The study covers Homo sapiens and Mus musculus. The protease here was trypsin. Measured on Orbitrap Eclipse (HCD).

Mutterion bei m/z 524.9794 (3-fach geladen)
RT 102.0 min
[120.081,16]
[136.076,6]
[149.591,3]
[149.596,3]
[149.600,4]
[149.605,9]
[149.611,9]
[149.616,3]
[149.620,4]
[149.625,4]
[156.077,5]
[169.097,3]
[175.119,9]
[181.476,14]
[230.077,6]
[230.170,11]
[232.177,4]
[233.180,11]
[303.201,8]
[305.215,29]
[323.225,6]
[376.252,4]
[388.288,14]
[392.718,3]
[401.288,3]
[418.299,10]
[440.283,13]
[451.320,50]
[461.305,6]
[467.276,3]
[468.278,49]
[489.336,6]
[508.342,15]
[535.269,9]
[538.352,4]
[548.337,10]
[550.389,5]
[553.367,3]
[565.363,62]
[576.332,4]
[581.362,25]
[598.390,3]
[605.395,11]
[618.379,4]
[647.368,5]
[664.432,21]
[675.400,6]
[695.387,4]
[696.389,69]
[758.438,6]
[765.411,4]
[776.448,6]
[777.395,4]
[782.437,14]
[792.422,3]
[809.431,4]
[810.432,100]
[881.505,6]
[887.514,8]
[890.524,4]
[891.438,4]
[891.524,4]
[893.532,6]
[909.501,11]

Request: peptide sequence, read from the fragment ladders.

Precursor neutral mass is 1571.916 Da (m/z 524.9794, charge state 3+).

The y ions, taken from the C-terminus, build up from water plus a proton (19.018):
y1 451.320: +432.302 = K(+304.21)
y2 565.363: +114.043 = N
y3 664.432: +99.069 = V
Remainder from the last y ion to MH+: 908.49 = an open gap

The b series goes from the N-terminus, and its starting value is a proton (1.007):
b1 468.278: +467.271 = Y with the terminal +304.21
b2 581.362: +113.084 = L/I
b3 696.389: +115.027 = D
b4 810.432: +114.043 = N
b5 909.501: +99.069 = V
Taking water and the last b ion from MH+ leaves 645.41 = an open gap

Matched peptide: [TMTpro]-YLDNVVNK[TMTpro]. Calculated mass: 1571.917 Da. The ladders do not distinguish L from I.

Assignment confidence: 99%
Fragment ions:
y1: 451.320
y2: 565.363
y3: 664.432
b1: 468.278
b2: 581.362
b3: 696.389
b4: 810.432
b5: 909.501
y2-NH3: 548.337
b4-H2O: 792.422
a1: 440.283
a2: 553.367
a4: 782.437
a5: 881.505
internal DN: 230.077
Imm-Y: 136.076
cleaved tag: 305.215